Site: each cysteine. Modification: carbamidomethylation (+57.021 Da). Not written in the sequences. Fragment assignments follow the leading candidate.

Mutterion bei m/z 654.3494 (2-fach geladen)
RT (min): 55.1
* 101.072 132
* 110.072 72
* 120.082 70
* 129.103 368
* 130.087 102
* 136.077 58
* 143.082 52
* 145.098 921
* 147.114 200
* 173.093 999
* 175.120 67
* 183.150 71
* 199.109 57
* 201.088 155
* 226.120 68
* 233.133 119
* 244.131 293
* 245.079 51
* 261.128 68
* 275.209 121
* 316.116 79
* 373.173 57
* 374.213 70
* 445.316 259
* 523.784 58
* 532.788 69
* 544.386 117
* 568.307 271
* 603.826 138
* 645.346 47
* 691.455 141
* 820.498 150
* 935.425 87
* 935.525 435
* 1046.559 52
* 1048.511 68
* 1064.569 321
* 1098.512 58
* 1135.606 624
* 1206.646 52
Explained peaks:
- y1 +K, 147.11
- y2 +K, 275.21
- y4 +GL, 445.32
- y5 +V, 544.39
- y6 +F, 691.46
- y7 +E, 820.50
- y8 +N[Deamidated], 935.53
- y9 +E, 1064.57
- y9²⁺, 532.79
- y10 +A, 1135.61
- y10²⁺, 568.31
- y11 +A, 1206.65
- y11²⁺, 603.83
- b2 +TA, 173.09
- b3 +A, 244.13
- b4 +E, 373.17
- y1-H2O, 129.10
- y1-NH3, 130.09
- y9-H2O, 1046.56
- y9-H2O²⁺, 523.78
- b3-H2O, 226.12
- a2, 145.10
- parent-H2O²⁺, 645.35
- AA internal, 143.08
- AE internal, 201.09
- EN[Deamidated] internal, 245.08
- AEN[Deamidated] internal, 316.12
- imm. F, 120.08
Peptide call: TAAEN[Deamidated]EFVGLKK, probability 99%
Modifications: deamidation on N5
Molecular formula: C58H94N14O20
Share of listed intensity explained: 87%
Cleavages seen: 10 of 11
Protein: Keratin, type II cytoskeletal 2 oral (KRT76, Q01546)
Protein's organism: Homo sapiens
Measured neutral mass: 1306.684 Da

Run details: Sample source (organism): Homo sapiens. Sample conditions: material: saliva; clinical group: healthy; fraction: 2. The digestion used trypsin. These are HCD spectra.